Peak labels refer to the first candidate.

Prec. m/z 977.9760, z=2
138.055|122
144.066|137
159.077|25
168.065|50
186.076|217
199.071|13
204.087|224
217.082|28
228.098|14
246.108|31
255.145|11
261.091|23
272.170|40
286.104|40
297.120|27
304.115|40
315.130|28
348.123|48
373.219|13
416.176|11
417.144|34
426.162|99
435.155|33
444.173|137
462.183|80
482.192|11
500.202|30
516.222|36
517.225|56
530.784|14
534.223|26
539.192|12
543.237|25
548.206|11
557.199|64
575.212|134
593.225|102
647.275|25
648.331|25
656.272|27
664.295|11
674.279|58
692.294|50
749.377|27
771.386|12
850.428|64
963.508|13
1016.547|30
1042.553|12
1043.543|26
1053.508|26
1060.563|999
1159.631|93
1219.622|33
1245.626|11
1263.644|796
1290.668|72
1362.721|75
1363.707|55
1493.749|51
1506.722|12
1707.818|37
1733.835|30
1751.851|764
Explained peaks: y2 +PR 272.170, y3 +T 373.219, y6 +SST 648.331, y7 +T 749.377, y8 +T 850.428, y9 +I 963.508, y10 +P 1060.563, y10^2 530.784, y11 +V 1159.631, y12 +M 1290.668, b2 +SA 159.077, b3 +S 246.108, b5 +SE 462.183, b6 +M 593.225, b7 +V 692.294, y2-17 255.145, y10-18 1042.553, y10-17 1043.543, b3-18 228.098, b4-18 315.130, b5-18 444.173, b6-18 575.212, b7-18 674.279, a7 664.295, HexNAc fragment oxonium 138.055, HexNAc fragment oxonium 144.066, HexNAc-2H2O oxonium 168.065, HexNAc-H2O oxonium 186.076, HexNAc oxonium 204.087, Y0 1751.851, SE-18 internal 199.071, SE internal 217.082, EM internal 261.091, SSE-18 internal 286.104, SSE internal 304.115, SEM internal 348.123, SSEM internal 435.155
Proposed peptide: SASSEMVPITTSSTTPR with O-linked sugar of composition HexNAc1 (+203.079 Da) (unlocalised)
Confidence in the match: 0.90
Precursor neutral mass: 1953.937 Da

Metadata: The origin of the sample is Mus musculus. The study aims to find the cleavage site that produces Famsin, the N-terminal cleavage product of the single-transmembrane protein Gm11437. The N-terminal product was purified from the culture medium of Sf9 insect cells infected with Gm11437-FLAG-His. The protein gel band was digested with different protease combinations and analysed by LC-MS/MS to map its sequence. Proteins were proteolysed with trypsin. The mass spectrometer was Q Exactive.